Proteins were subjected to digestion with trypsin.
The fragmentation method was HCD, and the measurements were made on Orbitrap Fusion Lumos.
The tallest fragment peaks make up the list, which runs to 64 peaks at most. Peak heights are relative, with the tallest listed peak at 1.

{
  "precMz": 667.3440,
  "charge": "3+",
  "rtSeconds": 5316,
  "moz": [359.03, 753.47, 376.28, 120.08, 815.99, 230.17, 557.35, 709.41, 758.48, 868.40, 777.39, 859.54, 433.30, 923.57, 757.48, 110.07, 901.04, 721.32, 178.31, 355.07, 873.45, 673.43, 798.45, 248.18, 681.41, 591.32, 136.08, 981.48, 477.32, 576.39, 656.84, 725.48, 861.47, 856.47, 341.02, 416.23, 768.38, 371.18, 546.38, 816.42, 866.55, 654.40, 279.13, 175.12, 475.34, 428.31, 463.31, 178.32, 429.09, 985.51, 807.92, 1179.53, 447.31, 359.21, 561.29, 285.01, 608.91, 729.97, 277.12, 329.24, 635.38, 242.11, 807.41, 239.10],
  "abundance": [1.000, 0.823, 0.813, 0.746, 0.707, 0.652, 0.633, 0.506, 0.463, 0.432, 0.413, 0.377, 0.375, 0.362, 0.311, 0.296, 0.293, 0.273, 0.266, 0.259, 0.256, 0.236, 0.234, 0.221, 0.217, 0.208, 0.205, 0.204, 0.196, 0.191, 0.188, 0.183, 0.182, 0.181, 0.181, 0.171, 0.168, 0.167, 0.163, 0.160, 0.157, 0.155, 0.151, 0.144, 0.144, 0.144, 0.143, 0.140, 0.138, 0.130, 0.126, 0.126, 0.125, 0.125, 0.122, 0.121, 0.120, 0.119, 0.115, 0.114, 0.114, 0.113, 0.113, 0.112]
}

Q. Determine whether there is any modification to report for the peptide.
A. Yes, it bears a TMT 6/10/11-plex tag on the N-terminus, carbamidomethylation on C4, oxidation on M7 and a TMT 6/10/11-plex tag on K13.

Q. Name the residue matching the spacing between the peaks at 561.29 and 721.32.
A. Delta = 160.03; match: cysteine (C) with carbamidomethylation (residue mass 160.03).

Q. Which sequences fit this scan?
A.
1. [+229.1629]-EAMC[+57.0215]FLM[+15.9949]DPNLGK[+229.1629] (high, 99%)

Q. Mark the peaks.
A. {"y1 +K[+229.1629]": 376.28, "y2 +G": 433.30, "y3 +L": 546.38, "y5 +PN": 757.48, "b1 +[+229.1629]-E": 359.21, "b3 +AM": 561.29, "b4 +C[+57.0215]": 721.32, "b6 +FL": 981.48, "b8-CH4SO": 1179.53, "imm F": 120.08, "whole tag": 230.17}

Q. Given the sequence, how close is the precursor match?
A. The error is +5.9 ppm relative to the theoretical m/z of 667.3400.